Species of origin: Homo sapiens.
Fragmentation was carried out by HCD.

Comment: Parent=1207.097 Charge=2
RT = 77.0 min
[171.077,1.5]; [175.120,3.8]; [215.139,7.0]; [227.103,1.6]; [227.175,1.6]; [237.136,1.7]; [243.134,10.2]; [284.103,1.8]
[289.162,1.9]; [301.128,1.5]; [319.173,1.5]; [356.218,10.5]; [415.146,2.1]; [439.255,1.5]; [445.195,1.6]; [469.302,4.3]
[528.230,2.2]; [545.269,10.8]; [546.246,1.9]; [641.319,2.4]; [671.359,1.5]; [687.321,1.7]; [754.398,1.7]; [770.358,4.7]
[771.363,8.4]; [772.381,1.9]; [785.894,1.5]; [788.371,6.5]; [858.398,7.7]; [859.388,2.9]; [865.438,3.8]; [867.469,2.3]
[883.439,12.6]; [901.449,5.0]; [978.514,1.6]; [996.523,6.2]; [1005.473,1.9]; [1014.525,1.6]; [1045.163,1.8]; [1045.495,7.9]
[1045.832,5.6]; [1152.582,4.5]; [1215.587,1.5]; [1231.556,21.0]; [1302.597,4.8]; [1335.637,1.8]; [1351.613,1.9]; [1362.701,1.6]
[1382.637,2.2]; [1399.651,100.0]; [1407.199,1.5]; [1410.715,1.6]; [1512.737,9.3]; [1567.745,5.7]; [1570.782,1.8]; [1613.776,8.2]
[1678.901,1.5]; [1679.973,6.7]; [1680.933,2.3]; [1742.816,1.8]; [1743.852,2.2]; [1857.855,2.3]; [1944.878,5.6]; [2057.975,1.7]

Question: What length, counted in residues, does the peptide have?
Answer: Its length is 22 residues.

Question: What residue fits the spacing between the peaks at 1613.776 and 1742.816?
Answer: The peaks are 129.040 apart, matching glutamate (E) with residue mass 129.043.

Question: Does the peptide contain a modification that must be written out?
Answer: None to report.

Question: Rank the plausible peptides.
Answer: ELILSDETLPAPEFSPEPESGR - 99%

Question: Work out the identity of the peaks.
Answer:
1399.651	y13
1231.556	y11
883.439	b8-H2O
545.269	y5
356.218	b3
243.134	b2
1512.737	y14
771.363	y7
1613.776	y15
858.398	y8
215.139	a2
996.523	b9-H2O
1944.878	y18
901.449	b8
1302.597	y12
469.302	b4
175.120	y1
1857.855	y17
1382.637	y13-NH3
1005.473	y9
1742.816	y16
2057.975	y19
445.195	internal LSDE
1014.525	b9
227.175	internal LI
227.103	internal PE
319.173	y3
671.359	b6

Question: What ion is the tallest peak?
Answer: m/z 1399.651: y13, the last 13 residues (PAPEFSPEPESGR), charge 1+.

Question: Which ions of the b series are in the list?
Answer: b2, b3, b4, b6, b8 and b9.